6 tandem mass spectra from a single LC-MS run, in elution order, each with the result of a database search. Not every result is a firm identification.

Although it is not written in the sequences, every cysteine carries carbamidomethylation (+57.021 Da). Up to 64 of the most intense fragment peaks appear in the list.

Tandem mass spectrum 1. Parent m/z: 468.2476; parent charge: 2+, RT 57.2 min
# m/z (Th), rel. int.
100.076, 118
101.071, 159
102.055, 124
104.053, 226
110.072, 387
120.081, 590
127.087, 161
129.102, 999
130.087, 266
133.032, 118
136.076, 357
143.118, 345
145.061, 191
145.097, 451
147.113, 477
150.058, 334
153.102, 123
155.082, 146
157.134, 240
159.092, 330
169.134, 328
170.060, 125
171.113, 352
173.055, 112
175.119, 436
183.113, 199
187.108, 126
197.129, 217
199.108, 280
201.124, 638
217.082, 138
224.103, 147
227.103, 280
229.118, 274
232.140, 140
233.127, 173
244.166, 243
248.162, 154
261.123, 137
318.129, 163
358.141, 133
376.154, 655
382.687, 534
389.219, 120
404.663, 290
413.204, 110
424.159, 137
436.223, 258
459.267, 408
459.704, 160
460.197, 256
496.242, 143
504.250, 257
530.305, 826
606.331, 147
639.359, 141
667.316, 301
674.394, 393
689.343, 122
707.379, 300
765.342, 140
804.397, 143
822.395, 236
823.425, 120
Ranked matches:
1) IDTGIGMTK - near certain
Modified residues: none | Monoisotopic mass: 934.4794 Da | Precursor error: +1.4 ppm | Backbone bonds with an ion: 6 of 8
Matched peaks:
- immonium M, 104.05
- y(1)-H2O, 129.10
- y(1)-NH3, 130.09
- y(1), 147.11
- a(2), 201.12
- b(2), 229.12
- y(2), 248.16
- y(4), 436.22
- y(6), 606.33
- y(7), 707.38
- y(8)-H2O, 804.40
- y(8), 822.40

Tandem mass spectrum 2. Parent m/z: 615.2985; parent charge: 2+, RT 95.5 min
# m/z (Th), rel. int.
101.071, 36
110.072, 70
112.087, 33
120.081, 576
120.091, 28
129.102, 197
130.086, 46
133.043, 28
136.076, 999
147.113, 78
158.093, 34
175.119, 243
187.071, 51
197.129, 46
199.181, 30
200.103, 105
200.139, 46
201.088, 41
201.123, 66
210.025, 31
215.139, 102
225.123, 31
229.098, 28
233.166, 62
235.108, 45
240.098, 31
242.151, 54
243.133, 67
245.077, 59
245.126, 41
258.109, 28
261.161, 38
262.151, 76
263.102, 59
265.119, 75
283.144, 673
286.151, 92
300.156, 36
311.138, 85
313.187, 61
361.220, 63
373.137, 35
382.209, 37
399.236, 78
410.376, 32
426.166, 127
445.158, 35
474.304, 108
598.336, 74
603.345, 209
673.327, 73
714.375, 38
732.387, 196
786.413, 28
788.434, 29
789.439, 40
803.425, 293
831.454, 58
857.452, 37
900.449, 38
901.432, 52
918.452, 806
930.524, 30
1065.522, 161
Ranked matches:
1) YFDAEELVSR at M+1 - near certain
Modified residues: none | Monoisotopic mass: 1227.5772 Da | Backbone bonds with an ion: 9 of 9
Matched peaks:
- immonium R-NH3, 112.09
- immonium F, 120.08
- immonium Y, 136.08
- y(1)-NH3, 158.09
- y(1), 175.12
- int. DA, 187.07
- int. AE, 201.09
- int. EL-CO, 215.14
- int. EL-H2O, 225.12
- int. FD-CO, 235.11
- int. EL, 243.13
- y(2)-NH3, 245.13
- y(2), 262.15
- int. FD, 263.10
- a(2), 283.14
- b(2), 311.14
- y(3), 361.22
- b(3), 426.17
- int. DAEE, 445.16
- y(4), 474.30
- y(5), 603.35
- y(6)-H2O, 714.38
- y(6), 732.39
- y(7), 803.43
- y(8)-H2O, 900.45
- y(8)-NH3, 901.43
- y(8), 918.45
- y(9), 1065.52

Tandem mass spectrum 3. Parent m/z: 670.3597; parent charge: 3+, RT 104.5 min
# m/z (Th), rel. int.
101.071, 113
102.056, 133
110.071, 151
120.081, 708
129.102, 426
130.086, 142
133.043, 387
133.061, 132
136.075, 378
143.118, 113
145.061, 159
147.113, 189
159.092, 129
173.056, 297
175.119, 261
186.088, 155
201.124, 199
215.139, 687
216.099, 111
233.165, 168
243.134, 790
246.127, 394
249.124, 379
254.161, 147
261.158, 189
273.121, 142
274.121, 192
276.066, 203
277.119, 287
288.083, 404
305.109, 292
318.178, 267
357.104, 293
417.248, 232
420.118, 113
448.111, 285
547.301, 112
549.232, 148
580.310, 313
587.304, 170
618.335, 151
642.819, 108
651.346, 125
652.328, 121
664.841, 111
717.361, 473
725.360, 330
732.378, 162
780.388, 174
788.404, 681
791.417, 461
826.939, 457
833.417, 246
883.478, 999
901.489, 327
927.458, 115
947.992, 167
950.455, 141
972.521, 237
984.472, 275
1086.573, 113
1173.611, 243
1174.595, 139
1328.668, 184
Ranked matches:
1) LEIAPRPPMAVTNAVSWR at M+1 - very likely
Modified residues: none | Monoisotopic mass: 2007.0724 Da | Backbone bonds with an ion: 10 of 17
Matched peaks:
- immonium E, 102.06
- immonium W, 159.09
- y(1), 175.12
- a(2), 215.14
- b(2), 243.13
- y(4), 547.30
- y(5), 618.34
- y(12) 2+, 664.84
- y(6), 732.38
- y(14) 2+, 791.42
- y(15) 2+, 826.94
- y(7), 833.42
- y(16) 2+, 883.48
- y(17) 2+, 947.99
- y(12), 1328.67

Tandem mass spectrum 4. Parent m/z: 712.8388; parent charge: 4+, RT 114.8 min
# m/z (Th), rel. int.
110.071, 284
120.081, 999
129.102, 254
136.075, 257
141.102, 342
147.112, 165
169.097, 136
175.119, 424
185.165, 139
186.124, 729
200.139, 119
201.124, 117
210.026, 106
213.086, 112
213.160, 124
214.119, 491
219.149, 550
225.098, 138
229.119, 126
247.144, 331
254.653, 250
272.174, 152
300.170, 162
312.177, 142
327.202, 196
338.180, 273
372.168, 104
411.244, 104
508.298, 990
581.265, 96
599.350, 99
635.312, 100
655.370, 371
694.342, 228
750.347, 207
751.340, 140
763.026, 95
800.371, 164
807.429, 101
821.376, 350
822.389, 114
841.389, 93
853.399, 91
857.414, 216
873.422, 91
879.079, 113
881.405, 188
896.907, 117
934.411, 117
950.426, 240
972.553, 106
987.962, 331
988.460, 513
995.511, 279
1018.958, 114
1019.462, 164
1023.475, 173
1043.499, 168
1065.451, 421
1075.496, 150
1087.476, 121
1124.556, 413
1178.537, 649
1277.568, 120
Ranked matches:
1) NVLFSHLDDAERSDIFDAM[Oxidation]FPVHR at M+1 - toss-up
Matched peaks:
- immonium H, 110.07
- immonium F, 120.08
- y(1), 175.12
- int. VL-CO, 185.17
- a(2), 186.12
- int. LD-CO, 201.12
- int. VL, 213.16
- b(2), 214.12
- int. SH, 225.10
- int. LD, 229.12
- y(4) 2+, 254.65
- y(2), 312.18
- b(3), 327.20
- int. SHL, 338.18
- int. FSH, 372.17
- y(3), 411.24
- y(4), 508.30
- y(5), 655.37
- y(19) 3+, 763.03
- b(14) 2+, 800.37
- b(17) 2+, 987.96
- y(8), 988.46
- y(17) 2+, 1018.96
- y(17) 2+ 13C, 1019.46
- b(18) 2+, 1023.48
- y(18)-CH4SO 2+, 1043.50
- y(18) 2+, 1075.50
- y(20)-H2O 2+, 1178.54

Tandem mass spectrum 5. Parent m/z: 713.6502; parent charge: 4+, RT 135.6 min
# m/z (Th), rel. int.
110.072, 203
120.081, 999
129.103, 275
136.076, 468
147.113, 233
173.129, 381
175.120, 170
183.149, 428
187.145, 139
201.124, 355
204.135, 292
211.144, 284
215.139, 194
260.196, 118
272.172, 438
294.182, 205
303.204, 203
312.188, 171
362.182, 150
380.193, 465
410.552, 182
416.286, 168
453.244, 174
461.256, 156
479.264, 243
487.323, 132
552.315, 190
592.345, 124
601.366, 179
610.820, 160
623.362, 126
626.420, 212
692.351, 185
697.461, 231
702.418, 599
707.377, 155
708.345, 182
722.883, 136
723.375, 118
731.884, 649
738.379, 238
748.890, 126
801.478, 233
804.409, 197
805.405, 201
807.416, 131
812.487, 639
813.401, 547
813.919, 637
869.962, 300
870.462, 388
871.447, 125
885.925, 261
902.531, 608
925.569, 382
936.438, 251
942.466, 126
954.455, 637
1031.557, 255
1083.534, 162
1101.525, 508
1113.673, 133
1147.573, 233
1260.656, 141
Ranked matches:
1) ELHVLDVSGNRLEYLPITVTNLNLK at M+1 - near certain
Modified residues: none | Monoisotopic mass: 2849.5651 Da | Backbone bonds with an ion: 14 of 24
Matched peaks:
- immonium H, 110.07
- y(1)-H2O, 129.10
- immonium Y, 136.08
- y(1), 147.11
- a(2), 215.14
- y(2), 260.20
- b(3)-H2O, 362.18
- b(3), 380.19
- b(4)-H2O, 461.26
- b(4), 479.26
- y(4), 487.32
- b(5), 592.35
- y(5), 601.37
- b(11) 2+, 610.82
- y(6), 702.42
- b(6), 707.38
- b(13)-H2O 2+, 722.88
- b(13)-NH3 2+, 723.38
- b(13) 2+, 731.88
- y(7), 801.48
- b(14)-H2O 2+, 804.41
- b(15) 2+, 869.96
- b(15) 2+ 13C, 870.46
- y(8), 902.53

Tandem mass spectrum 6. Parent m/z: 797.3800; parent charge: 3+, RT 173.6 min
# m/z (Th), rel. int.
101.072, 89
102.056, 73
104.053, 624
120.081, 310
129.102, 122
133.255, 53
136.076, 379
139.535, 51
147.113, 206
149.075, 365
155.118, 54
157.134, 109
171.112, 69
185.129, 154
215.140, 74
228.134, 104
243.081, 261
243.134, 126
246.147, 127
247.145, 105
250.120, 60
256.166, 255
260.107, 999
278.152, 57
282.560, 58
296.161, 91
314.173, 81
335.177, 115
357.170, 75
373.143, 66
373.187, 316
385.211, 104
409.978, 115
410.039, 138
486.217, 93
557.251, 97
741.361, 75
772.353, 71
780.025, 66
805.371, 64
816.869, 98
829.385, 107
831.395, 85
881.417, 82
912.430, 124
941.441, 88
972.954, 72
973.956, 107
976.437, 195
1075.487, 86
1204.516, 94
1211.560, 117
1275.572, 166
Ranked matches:
1) MQLQALEADLAEVM[Oxidation]HDLEGMK at M+2 - near certain
Modified residues: oxidation on M14 | Monoisotopic mass: 2387.1171 Da | Backbone bonds with an ion: 10 of 20
Matched peaks:
- immonium Q, 101.07
- immonium E, 102.06
- immonium M, 104.05
- y(1)-H2O, 129.10
- y(1), 147.11
- int. AL-CO, 157.13
- int. AL, 185.13
- int. LE-CO, 215.14
- b(2)-NH3, 243.08
- int. LE, 243.13
- b(2), 260.11
- y(2), 278.15
- int. ALE-H2O, 296.16
- int. ALE, 314.17
- y(3), 335.18
- b(3), 373.19
- y(7), 829.39
- y(8), 976.44
- y(9), 1075.49
- y(10), 1204.52
- y(11), 1275.57

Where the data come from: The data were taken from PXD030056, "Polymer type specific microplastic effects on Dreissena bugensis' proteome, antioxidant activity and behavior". Source organism: Dreissena rostriformis bugensis. Sample details: material: digestive gland. Digestion of the proteins employed trypsin. MS/MS acquired on Q Exactive HF-X.